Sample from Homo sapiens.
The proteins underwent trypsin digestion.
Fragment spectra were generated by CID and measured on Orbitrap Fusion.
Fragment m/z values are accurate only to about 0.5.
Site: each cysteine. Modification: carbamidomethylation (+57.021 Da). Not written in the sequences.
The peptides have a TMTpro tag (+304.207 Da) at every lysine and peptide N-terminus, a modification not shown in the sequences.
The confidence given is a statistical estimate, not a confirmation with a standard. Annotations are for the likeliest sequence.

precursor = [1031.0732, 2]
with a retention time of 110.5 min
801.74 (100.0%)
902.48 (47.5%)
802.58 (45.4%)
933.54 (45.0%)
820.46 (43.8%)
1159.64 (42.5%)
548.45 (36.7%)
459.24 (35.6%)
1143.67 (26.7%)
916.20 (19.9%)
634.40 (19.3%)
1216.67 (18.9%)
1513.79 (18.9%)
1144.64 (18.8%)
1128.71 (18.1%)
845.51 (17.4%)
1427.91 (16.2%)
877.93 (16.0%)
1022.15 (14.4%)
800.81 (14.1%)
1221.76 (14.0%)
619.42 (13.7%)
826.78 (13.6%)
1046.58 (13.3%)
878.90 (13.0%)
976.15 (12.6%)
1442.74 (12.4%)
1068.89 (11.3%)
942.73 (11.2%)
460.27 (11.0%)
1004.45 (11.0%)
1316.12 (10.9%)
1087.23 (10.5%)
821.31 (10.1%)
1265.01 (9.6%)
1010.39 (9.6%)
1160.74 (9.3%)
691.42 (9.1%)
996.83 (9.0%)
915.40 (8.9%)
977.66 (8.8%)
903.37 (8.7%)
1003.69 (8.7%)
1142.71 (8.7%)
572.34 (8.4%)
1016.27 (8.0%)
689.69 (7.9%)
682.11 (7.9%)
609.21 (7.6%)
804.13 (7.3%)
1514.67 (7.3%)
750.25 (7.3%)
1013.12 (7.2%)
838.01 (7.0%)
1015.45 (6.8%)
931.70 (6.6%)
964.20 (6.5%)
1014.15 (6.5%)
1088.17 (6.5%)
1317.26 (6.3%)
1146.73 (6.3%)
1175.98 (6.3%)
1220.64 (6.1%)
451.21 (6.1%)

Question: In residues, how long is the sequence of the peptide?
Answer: Number of residues: 14.

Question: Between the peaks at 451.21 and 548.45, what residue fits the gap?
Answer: A gap of 97.24 fits proline (P), residue mass 97.05.

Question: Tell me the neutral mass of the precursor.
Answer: That works out to 2060.132 Da: (m/z − 1.00728) × 2.

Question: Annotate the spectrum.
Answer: y1 = 451.21; y2 = 548.45; y3 = 619.42; b3 = 634.40; y5 = 845.51; y6 = 902.48; y6+i = 903.37; b6-H2O = 915.40; b6 = 933.54; parent-H2O(2+) = 1022.15; b7 = 1046.58; y8 = 1128.71; b8 = 1159.64; b8+i = 1160.74; b9 = 1216.67; y11 = 1427.91; b11 = 1442.74; b12 = 1513.79; b12+i = 1514.67

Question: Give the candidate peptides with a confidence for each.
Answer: AEEPSDLIGPEAPK
Reliability: 99%